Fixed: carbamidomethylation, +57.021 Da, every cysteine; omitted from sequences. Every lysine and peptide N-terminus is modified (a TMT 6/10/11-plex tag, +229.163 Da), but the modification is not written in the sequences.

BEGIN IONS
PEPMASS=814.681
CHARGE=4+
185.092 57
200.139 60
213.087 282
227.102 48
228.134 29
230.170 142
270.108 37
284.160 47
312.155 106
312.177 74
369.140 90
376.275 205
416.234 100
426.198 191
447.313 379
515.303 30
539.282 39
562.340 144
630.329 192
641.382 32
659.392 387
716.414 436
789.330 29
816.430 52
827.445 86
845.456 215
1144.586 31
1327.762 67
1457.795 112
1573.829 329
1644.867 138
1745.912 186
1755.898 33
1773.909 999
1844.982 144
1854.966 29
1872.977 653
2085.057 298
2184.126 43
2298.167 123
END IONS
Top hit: ADVDVSGPKMDAEVPDVNIEGPDAK
Confidence in the match: high, 99%
Mods: only the fixed ones
Chemical formula: C132[13C]12H234N31[15N]3O48S
Monoisotopic mass: 3254.6949 Da
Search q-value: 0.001
Protein's organism: Homo sapiens
Precursor neutral mass: 3254.695 Da
Residues the ladder does not order: A1-D2, V5-S6, G7-K9, M10-D11, P15-D16
Labelled peaks:
185.09	int(PD-CO)
200.14	int(NI-CO)
213.09	int(PD)
228.13	int(NI)
230.17	whole tag
270.11	int(GPD)
312.16	int(VPD)
376.28	y1
416.23	b2
426.20	int(PDVN)
447.31	y2
515.30	b3
539.28	int(PDVNI)
562.34	y3
630.33	b4
641.38	y4-H2O
659.39	y4
716.41	y5
816.43	b6
827.45	y6-H2O
845.46	y6
1327.76	b9
1573.83	b11
1644.87	b12
1745.91	a13
1755.90	b13-H2O
1773.91	b13
1844.98	a14
1854.97	b14-H2O
1872.98	b14
2085.06	b16
2184.13	b17
2298.17	b18

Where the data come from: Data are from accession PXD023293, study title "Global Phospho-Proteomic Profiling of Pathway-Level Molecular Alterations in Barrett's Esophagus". Species: Homo sapiens. Recorded for this sample: material: esophageal biopsy; multiplexed: Barrett's esophagus, paired adjacent normal and non-Barrett's control biopsies. Protein digestion was performed with trypsin. The measurements were made on Q Exactive HF-X. Note that fragments of known charge are reported as if singly charged.